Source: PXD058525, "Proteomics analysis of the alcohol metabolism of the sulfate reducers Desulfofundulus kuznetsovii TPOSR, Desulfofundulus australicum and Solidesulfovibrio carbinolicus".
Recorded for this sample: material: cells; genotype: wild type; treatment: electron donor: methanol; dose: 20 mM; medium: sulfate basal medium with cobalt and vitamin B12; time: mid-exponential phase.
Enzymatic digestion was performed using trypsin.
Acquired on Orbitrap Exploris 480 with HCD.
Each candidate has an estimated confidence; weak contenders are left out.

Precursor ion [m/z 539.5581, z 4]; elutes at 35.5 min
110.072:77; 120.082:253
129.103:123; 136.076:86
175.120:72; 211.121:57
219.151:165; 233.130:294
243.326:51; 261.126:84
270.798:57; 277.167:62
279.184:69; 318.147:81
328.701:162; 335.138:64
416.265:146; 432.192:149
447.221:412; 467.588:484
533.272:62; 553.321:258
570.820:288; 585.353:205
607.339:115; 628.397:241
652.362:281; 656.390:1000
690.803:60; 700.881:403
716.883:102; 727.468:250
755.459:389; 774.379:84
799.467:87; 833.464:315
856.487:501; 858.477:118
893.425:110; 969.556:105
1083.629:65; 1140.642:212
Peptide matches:
1) ARPLFAVPYGNIGFVHLQR	99%
Molecular formula: C102H155N29O23 | Explained intensity: 78% | Bonds covered: 12 of 18 | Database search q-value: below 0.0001 | From protein: Uncharacterized protein (C3Y92_02875, A0A4P6HMB9) | Protein positions: 89-107 | Order not shown by the fragments: A1-F5, F14-V15, L17-Q18
Fragment assignments: 110.072 = imm H; 120.082 = imm F; 136.076 = imm Y; 175.120 = y1; 211.121 = b2-NH3; 233.130 = int(PY-CO); 261.126 = int(PY); 277.167 = y4++; 318.147 = int(PYG); 328.701 = b6++; 335.138 = int(YGN); 416.265 = y3; 432.192 = int(PYGN); 467.588 = y12+++; 553.321 = y4; 570.820 = y10++; 585.353 = b5; 628.397 = a6; 652.362 = y11++; 656.390 = b6; 700.881 = y12++; 727.468 = a7; 755.459 = b7; 799.467 = y6; 856.487 = y7; 969.556 = y8; 1083.629 = y9; 1140.642 = y10